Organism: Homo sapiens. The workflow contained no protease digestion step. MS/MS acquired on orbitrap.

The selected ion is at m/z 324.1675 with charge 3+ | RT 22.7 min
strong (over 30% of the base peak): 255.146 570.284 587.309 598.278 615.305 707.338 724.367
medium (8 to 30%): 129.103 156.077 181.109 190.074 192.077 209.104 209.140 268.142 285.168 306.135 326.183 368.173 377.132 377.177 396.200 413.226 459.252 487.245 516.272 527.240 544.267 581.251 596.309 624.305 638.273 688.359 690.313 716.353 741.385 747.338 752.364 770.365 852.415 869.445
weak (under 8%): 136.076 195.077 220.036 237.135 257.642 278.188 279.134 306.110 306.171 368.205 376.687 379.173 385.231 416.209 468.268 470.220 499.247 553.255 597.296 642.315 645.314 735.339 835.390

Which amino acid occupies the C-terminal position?
V (valine).

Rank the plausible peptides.
TQRQMAHV
How sure: confident, 99%

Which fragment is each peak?
255.146 y2 | 326.183 y3 | 741.385 y6 | 869.445 y7 | 257.642 b4++ | 645.314 b5 | 716.353 b6 | 237.135 y2-H2O | 852.415 y7-NH3 | 368.205 b3-H2O | 688.359 a6

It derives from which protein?
Histone acetyltransferase p300 (EP300, Q09472), residues 1938 to 1945.

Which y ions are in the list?
y2, y3, y6 and y7.

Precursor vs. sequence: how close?
The m/z should be 324.1678 in theory, so the error is -0.8 ppm.